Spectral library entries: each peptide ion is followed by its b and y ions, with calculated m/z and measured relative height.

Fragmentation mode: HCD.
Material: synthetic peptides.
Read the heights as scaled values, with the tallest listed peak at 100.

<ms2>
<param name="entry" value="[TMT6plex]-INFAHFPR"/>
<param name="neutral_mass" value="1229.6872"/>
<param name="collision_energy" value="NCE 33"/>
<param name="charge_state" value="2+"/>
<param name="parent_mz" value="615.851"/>
<ions>
  <peak moz="175.119" h="75" label="y1"/>
  <peak moz="272.172" h="50" label="y2"/>
  <peak moz="343.254" h="50" label="b1"/>
  <peak moz="406.734" h="75" label="b5++"/>
  <peak moz="480.269" h="25" label="b6++"/>
  <peak moz="675.403" h="100" label="b4"/>
  <peak moz="812.462" h="50" label="b5"/>
  <peak moz="888.448" h="50" label="y7"/>
  <peak moz="959.530" h="25" label="b6"/>
</ions>
</ms2>

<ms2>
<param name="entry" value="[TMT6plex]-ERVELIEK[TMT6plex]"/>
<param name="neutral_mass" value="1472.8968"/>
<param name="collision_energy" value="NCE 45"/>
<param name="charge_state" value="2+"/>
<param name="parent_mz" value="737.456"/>
<ions>
  <peak moz="359.213" h="51" label="b1"/>
  <peak moz="372.216" h="9" label="b4++"/>
  <peak moz="376.276" h="100" label="y1"/>
  <peak moz="505.318" h="31" label="y2"/>
  <peak moz="515.314" h="43" label="b2"/>
  <peak moz="558.353" h="8" label="y7++"/>
  <peak moz="614.382" h="6" label="b3"/>
  <peak moz="618.402" h="23" label="y3"/>
  <peak moz="731.486" h="12" label="y4"/>
  <peak moz="743.425" h="45" label="b4"/>
  <peak moz="856.509" h="15" label="b5"/>
  <peak moz="860.529" h="11" label="y5"/>
  <peak moz="969.593" h="14" label="b6"/>
  <peak moz="1098.636" h="32" label="b7"/>
</ions>
</ms2>

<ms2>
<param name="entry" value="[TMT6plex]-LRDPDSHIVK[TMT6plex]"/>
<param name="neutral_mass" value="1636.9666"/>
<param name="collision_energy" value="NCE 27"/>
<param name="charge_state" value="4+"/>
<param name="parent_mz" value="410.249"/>
<ions>
  <peak moz="238.176" h="1" label="y2++"/>
  <peak moz="294.718" h="2" label="y3++"/>
  <peak moz="307.695" h="17" label="b3++"/>
  <peak moz="350.856" h="13" label="b7+++"/>
  <peak moz="363.247" h="1" label="y4++"/>
  <peak moz="376.276" h="44" label="y1"/>
  <peak moz="388.551" h="4" label="b8+++"/>
  <peak moz="406.763" h="9" label="y5++"/>
  <peak moz="413.735" h="24" label="b5++"/>
  <peak moz="421.573" h="2" label="b9+++"/>
  <peak moz="457.251" h="11" label="b6++"/>
  <peak moz="475.344" h="63" label="y2"/>
  <peak moz="512.803" h="11" label="y7++"/>
  <peak moz="525.780" h="100" label="b7++"/>
  <peak moz="582.322" h="8" label="b8++"/>
  <peak moz="588.428" h="8" label="y3"/>
  <peak moz="614.382" h="1" label="b3"/>
  <peak moz="913.494" h="1" label="b6"/>
</ions>
</ms2>

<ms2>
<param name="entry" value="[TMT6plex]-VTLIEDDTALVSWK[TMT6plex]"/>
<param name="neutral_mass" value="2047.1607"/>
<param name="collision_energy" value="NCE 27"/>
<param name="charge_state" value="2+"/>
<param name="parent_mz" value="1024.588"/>
<ions>
  <peak moz="329.239" h="27" label="b1"/>
  <peak moz="376.276" h="31" label="y1"/>
  <peak moz="430.286" h="17" label="b2"/>
  <peak moz="543.370" h="25" label="b3"/>
  <peak moz="562.355" h="19" label="y2"/>
  <peak moz="649.387" h="50" label="y3"/>
  <peak moz="656.454" h="32" label="b4"/>
  <peak moz="748.456" h="19" label="y4"/>
  <peak moz="785.497" h="16" label="b5"/>
  <peak moz="861.540" h="12" label="y5"/>
  <peak moz="900.524" h="22" label="b6"/>
  <peak moz="932.577" h="10" label="y6"/>
  <peak moz="1015.551" h="100" label="b7"/>
  <peak moz="1033.624" h="31" label="y7"/>
  <peak moz="1116.599" h="7" label="b8"/>
  <peak moz="1148.651" h="16" label="y8"/>
  <peak moz="1187.636" h="12" label="b9"/>
  <peak moz="1263.678" h="12" label="y9"/>
  <peak moz="1300.720" h="12" label="b10"/>
  <peak moz="1392.721" h="15" label="y10"/>
  <peak moz="1399.788" h="19" label="b11"/>
  <peak moz="1505.805" h="7" label="y11"/>
  <peak moz="1719.937" h="8" label="y13"/>
</ions>
</ms2>

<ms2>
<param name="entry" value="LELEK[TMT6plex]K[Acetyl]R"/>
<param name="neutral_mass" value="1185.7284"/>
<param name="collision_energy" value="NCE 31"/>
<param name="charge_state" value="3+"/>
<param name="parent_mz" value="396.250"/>
<ions>
  <peak moz="175.119" h="6" label="y1"/>
  <peak moz="243.134" h="10" label="b2"/>
  <peak moz="345.224" h="2" label="y2"/>
  <peak moz="351.745" h="8" label="y3++"/>
  <peak moz="416.266" h="16" label="y4++"/>
  <peak moz="472.808" h="100" label="y5++"/>
  <peak moz="537.329" h="61" label="y6++"/>
</ions>
</ms2>

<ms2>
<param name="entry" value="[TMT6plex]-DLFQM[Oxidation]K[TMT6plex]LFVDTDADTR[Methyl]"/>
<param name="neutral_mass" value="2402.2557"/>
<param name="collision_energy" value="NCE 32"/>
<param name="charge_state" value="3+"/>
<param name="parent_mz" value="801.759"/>
<ions>
  <peak moz="189.135" h="4" label="y1"/>
  <peak moz="290.182" h="100" label="y2"/>
  <peak moz="345.197" h="6" label="b1"/>
  <peak moz="458.281" h="3" label="b2"/>
  <peak moz="476.246" h="8" label="y4"/>
  <peak moz="605.350" h="3" label="b3"/>
  <peak moz="619.354" h="3" label="b6++"/>
  <peak moz="675.896" h="6" label="b7++"/>
  <peak moz="692.321" h="7" label="y6"/>
  <peak moz="733.408" h="3" label="b4"/>
  <peak moz="749.431" h="6" label="b8++"/>
  <peak moz="762.417" h="2" label="y11++"/>
  <peak moz="798.965" h="5" label="b9++"/>
  <peak moz="807.348" h="2" label="y7"/>
  <peak moz="856.478" h="7" label="b10++"/>
  <peak moz="906.416" h="2" label="y8"/>
  <peak moz="964.516" h="5" label="b12++"/>
  <peak moz="1053.485" h="2" label="y9"/>
  <peak moz="1057.548" h="22" label="b14++"/>
  <peak moz="1166.569" h="1" label="y10"/>
</ions>
</ms2>

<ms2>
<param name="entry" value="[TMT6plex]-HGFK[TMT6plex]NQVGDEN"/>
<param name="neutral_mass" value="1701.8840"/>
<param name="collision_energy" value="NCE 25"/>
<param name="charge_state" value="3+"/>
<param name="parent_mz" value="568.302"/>
<ions>
  <peak moz="133.061" h="51" label="y1"/>
  <peak moz="184.118" h="1" label="b1++"/>
  <peak moz="262.103" h="18" label="y2"/>
  <peak moz="286.163" h="3" label="b3++"/>
  <peak moz="367.229" h="20" label="b1"/>
  <peak moz="377.130" h="7" label="y3"/>
  <peak moz="424.251" h="39" label="b2"/>
  <peak moz="434.152" h="24" label="y4"/>
  <peak moz="464.792" h="25" label="b4++"/>
  <peak moz="521.814" h="30" label="b5++"/>
  <peak moz="533.220" h="17" label="y5"/>
  <peak moz="571.319" h="4" label="b3"/>
  <peak moz="585.843" h="95" label="b6++"/>
  <peak moz="635.377" h="100" label="b7++"/>
  <peak moz="661.279" h="1" label="y6"/>
  <peak moz="663.888" h="22" label="b8++"/>
  <peak moz="668.838" h="4" label="y10++"/>
  <peak moz="721.401" h="44" label="b9++"/>
  <peak moz="775.322" h="1" label="y7"/>
  <peak moz="785.923" h="37" label="b10++"/>
</ions>
</ms2>

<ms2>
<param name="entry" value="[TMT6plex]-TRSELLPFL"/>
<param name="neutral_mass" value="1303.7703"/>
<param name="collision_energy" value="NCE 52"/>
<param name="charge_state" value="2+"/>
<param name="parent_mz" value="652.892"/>
<ions>
  <peak moz="132.102" h="5" label="y1"/>
  <peak moz="279.170" h="26" label="y2"/>
  <peak moz="331.218" h="13" label="b1"/>
  <peak moz="352.200" h="100" label="b4++"/>
  <peak moz="376.223" h="3" label="y3"/>
  <peak moz="408.742" h="11" label="b5++"/>
  <peak moz="465.285" h="2" label="b6++"/>
  <peak moz="487.319" h="9" label="b2"/>
  <peak moz="574.351" h="7" label="b3"/>
  <peak moz="703.394" h="45" label="b4"/>
  <peak moz="816.478" h="12" label="b5"/>
  <peak moz="929.562" h="2" label="b6"/>
</ions>
</ms2>

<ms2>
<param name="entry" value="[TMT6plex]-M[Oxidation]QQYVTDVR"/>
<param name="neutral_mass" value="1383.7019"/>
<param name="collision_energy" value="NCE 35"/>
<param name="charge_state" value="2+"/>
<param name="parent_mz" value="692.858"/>
<ions>
  <peak moz="175.119" h="31" label="y1"/>
  <peak moz="274.187" h="100" label="y2"/>
  <peak moz="377.206" h="4" label="b1"/>
  <peak moz="389.214" h="4" label="y3"/>
  <peak moz="490.262" h="4" label="y4"/>
  <peak moz="505.264" h="1" label="b2"/>
  <peak moz="589.330" h="3" label="y5"/>
  <peak moz="633.323" h="6" label="b3"/>
  <peak moz="752.394" h="4" label="y6"/>
  <peak moz="796.386" h="4" label="b4"/>
  <peak moz="880.452" h="3" label="y7"/>
  <peak moz="895.455" h="2" label="b5"/>
  <peak moz="1008.511" h="5" label="y8"/>
  <peak moz="1111.529" h="4" label="b7"/>
</ions>
</ms2>

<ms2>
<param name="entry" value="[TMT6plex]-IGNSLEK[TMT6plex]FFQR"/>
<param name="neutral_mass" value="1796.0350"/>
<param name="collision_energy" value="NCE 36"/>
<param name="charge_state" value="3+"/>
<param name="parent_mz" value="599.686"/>
<ions>
  <peak moz="175.119" h="100" label="y1"/>
  <peak moz="303.178" h="10" label="y2"/>
  <peak moz="343.254" h="39" label="b1"/>
  <peak moz="400.276" h="12" label="b2"/>
  <peak moz="450.246" h="12" label="y3"/>
  <peak moz="477.790" h="39" label="y5++"/>
  <peak moz="514.319" h="25" label="b3"/>
  <peak moz="542.311" h="9" label="y6++"/>
  <peak moz="597.314" h="13" label="y4"/>
  <peak moz="598.853" h="6" label="y7++"/>
  <peak moz="600.871" h="90" label="b7++"/>
  <peak moz="642.369" h="10" label="y8++"/>
  <peak moz="674.405" h="55" label="b8++"/>
  <peak moz="699.391" h="9" label="y9++"/>
  <peak moz="714.435" h="18" label="b5"/>
  <peak moz="727.901" h="75" label="y10++"/>
  <peak moz="747.940" h="37" label="b9++"/>
  <peak moz="811.969" h="72" label="b10++"/>
  <peak moz="843.477" h="27" label="b6"/>
  <peak moz="954.572" h="7" label="y5"/>
  <peak moz="1083.615" h="6" label="y6"/>
  <peak moz="1196.699" h="3" label="y7"/>
  <peak moz="1283.731" h="3" label="y8"/>
  <peak moz="1454.795" h="4" label="y10"/>
</ions>
</ms2>

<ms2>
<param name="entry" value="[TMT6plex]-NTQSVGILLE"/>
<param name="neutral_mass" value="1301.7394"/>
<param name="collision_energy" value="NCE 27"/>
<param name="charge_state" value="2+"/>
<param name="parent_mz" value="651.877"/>
<ions>
  <peak moz="148.060" h="5" label="y1"/>
  <peak moz="261.145" h="25" label="y2"/>
  <peak moz="374.229" h="7" label="y3"/>
  <peak moz="573.319" h="7" label="b3"/>
  <peak moz="660.351" h="7" label="b4"/>
  <peak moz="759.420" h="18" label="b5"/>
  <peak moz="816.441" h="71" label="b6"/>
  <peak moz="929.525" h="100" label="b7"/>
  <peak moz="1042.609" h="66" label="b8"/>
  <peak moz="1155.693" h="2" label="b9"/>
</ions>
</ms2>